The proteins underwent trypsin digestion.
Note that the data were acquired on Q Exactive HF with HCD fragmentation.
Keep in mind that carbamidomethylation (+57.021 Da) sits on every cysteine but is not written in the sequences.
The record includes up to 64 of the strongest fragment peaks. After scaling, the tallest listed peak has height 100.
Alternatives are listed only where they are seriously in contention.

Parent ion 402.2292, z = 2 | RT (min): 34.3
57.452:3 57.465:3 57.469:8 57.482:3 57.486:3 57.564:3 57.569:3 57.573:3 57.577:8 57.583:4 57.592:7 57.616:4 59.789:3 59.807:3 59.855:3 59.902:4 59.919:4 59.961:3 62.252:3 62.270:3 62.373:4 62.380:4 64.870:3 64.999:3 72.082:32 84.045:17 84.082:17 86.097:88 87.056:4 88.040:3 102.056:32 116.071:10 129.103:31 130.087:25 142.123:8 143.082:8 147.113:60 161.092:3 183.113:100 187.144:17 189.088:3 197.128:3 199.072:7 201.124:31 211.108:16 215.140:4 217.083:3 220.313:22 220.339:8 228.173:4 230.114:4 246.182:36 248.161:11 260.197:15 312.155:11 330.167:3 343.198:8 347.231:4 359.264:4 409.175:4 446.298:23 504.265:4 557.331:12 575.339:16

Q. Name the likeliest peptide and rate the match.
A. EVESIVK
How sure: 0.98

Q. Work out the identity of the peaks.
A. {"72.082": "V immonium", "84.045": "E-H2O immonium", "84.082": "K-NH3 immonium", "86.097": "L/I immonium", "102.056": "a1", "129.103": "y1-H2O", "130.087": "y1-NH3", "147.113": "y1", "189.088": "int. ES-CO", "199.072": "int. ES-H2O", "201.124": "a2", "211.108": "b2-H2O", "215.140": "y4-NH3^2", "217.083": "int. ES", "228.173": "y2-H2O", "246.182": "y2", "330.167": "a3", "359.264": "y3", "446.298": "y4", "557.331": "y5-H2O", "575.339": "y5"}

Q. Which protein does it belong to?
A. Alpha-actinin, sarcomeric (Actn, P18091), residues 606 to 612.

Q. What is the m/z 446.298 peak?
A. The signal at m/z 446.298 corresponds to y4, namely the last 4 residues (SIVK), charge 1+.